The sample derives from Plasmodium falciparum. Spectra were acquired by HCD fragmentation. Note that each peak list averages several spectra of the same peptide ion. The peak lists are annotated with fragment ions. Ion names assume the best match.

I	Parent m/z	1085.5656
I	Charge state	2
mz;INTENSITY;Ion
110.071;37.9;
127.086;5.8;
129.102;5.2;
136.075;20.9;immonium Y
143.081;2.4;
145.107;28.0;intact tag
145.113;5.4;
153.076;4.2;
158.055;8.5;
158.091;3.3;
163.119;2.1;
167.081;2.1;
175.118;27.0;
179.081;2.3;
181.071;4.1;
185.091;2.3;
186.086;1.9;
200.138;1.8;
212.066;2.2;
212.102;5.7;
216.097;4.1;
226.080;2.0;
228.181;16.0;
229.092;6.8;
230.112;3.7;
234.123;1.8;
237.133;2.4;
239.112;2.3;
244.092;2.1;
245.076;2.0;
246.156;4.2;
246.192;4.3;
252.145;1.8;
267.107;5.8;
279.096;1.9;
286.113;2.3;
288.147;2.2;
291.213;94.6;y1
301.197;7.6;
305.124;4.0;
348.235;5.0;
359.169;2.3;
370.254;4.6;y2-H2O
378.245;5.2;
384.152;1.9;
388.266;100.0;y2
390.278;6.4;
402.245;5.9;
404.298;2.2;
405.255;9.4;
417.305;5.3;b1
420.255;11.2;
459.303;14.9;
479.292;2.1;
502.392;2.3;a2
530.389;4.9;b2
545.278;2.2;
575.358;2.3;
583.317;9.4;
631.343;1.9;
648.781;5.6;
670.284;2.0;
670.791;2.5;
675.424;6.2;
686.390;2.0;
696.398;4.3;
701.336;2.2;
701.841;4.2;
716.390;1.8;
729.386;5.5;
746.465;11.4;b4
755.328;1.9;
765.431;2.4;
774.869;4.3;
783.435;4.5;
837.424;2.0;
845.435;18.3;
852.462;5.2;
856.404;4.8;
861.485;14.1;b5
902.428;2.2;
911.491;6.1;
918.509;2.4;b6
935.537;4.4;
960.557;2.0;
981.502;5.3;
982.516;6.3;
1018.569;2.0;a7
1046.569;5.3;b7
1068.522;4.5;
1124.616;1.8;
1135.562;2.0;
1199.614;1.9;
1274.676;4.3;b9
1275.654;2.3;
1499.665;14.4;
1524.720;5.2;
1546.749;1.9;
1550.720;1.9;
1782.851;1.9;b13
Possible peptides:
1) [+144.1021]-K[+144.1021]ITDDGQIDETYDPK[+144.1021], 99%
Formula: C86[13C]9H152N21[15N]3O33; Monoisotopic mass: 2169.1167 Da; Intensity explained: 42%; Order not fixed by the main ion series: T3-D4, I8-D9, E10-D13